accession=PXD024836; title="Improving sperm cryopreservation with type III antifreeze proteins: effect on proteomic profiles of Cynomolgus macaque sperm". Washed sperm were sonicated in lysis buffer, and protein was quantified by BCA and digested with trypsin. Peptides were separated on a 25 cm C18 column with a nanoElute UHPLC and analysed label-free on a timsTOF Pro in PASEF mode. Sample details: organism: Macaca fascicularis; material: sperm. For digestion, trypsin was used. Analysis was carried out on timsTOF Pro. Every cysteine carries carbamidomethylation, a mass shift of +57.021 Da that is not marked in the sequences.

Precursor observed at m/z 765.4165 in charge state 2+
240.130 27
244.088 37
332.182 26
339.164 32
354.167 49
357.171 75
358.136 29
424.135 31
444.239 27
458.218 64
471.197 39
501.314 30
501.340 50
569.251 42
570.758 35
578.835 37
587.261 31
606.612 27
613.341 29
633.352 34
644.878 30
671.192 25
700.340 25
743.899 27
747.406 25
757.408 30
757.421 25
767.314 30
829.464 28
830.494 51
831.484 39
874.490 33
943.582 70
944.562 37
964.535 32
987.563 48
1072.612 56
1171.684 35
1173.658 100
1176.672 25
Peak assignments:
mz,ion
501.340,y5
830.494,y8
943.582,y9
1072.612,y10
1173.658,y11
244.088,b2
357.171,b3
458.218,b4
587.261,b5
700.340,b6
578.835,y11-NH3(2+)
339.164,b3-H2O
569.251,b5-H2O
Best hit: NEITELDITGLALK 90%
Calculated mass: 1528.8348 Da; Explained intensity: 44%; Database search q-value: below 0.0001; Residues the ladder does not order: N1-E2, D7-T9, G10-K14